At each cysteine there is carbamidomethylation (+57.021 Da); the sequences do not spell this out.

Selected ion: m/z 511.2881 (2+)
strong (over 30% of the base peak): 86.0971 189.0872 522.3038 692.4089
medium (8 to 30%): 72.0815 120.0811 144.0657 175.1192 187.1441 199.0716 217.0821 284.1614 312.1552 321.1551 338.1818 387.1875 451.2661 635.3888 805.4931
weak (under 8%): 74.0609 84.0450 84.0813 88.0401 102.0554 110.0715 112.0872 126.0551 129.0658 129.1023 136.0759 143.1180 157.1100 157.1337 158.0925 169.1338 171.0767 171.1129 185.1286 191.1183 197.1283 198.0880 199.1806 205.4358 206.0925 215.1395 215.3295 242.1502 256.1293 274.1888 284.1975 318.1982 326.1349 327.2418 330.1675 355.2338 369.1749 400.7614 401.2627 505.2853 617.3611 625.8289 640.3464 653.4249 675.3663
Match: DTLGLAIYR - 99%
Modified residues: none
Chemical formula: C46H76N12O14
Calculated mass: 1020.5604 Da
Matched intensity: 81%
Bonds covered: 7 of 8
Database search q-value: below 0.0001
From protein: VOC domain-containing protein (FRAAL3816, Q0RJ54)
Protein's organism: Frankia alni
Measured neutral mass: 1020.562 Da
Labelled peaks:
imm T 74.06
imm L/I 86.10
a1 88.04
imm R-NH3 112.09
imm Y 136.08
internal LG-CO 143.12
y1-H2O 157.11
internal LA-CO 157.13
y1-NH3 158.09
internal LG 171.11
y1 175.12
internal LA 185.13
internal TL-CO 187.14
a2 189.09
internal TL-H2O 197.13
b2-H2O 199.07
internal TL 215.14
b2 217.08
internal GLA 242.15
internal LGL 284.20
b3-H2O 312.16
y5^2 318.20
y2-NH3 321.16
b3 330.17
y2 338.18
internal LGLA 355.23
b4-H2O 369.17
b4 387.19
y3 451.27
y4 522.30
y5 635.39
y6 692.41
y7 805.49

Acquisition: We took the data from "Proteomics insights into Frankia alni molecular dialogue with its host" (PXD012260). The sample under study is from Frankia alni ACN14a. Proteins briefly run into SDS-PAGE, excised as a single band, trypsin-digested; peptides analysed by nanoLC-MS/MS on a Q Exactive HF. Conditions of this sample: strain: ACN14a. The digest was prepared with trypsin.